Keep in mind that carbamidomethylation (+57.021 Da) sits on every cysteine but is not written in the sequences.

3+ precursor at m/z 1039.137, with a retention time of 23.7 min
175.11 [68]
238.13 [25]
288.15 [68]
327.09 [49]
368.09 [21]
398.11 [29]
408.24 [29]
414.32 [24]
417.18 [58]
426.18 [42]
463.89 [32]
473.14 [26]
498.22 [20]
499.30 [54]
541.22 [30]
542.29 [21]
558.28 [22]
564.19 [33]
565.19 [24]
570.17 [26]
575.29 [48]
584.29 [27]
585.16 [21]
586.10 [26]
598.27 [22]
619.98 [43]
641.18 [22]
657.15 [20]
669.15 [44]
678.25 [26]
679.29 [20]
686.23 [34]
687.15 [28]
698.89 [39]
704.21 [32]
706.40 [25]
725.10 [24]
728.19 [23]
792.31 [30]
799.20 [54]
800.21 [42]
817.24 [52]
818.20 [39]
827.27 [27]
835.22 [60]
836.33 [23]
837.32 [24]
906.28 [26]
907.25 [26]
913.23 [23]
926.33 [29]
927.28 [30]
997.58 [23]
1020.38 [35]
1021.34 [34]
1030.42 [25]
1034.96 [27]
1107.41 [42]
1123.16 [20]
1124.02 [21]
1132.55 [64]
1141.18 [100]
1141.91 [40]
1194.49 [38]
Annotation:
1141.18  y22^2
288.15  y2
175.11  y1
835.22  b9
417.18  y3
817.24  b18^2 or b9-H2O
1107.41  y9
1194.49  y10
1020.38  y8
686.23  b8-H2O
564.19  y4
704.21  b8
792.31  y6
678.25  y5
473.14  b6-NH3
586.10  b7-NH3
906.28  y7
725.10  b16^2
836.33  b9 13C
641.18  y11^2
Suggested sequence: SGSSNGLTMPGTAVSTNANSSSSNNNNFELR
Match confidence: probable, 90%
Elemental formula: C123H199N41O52S
Share of listed intensity explained: 38%
Measured neutral mass: 3114.389 Da

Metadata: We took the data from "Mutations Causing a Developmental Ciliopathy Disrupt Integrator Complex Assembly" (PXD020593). Organisms in this study: Drosophila melanogaster and Homo sapiens. Sample details: strain: S2. The digestion used trypsin. Run on Orbitrap Fusion. MS2 resolution: low (0.5 m/z tolerance).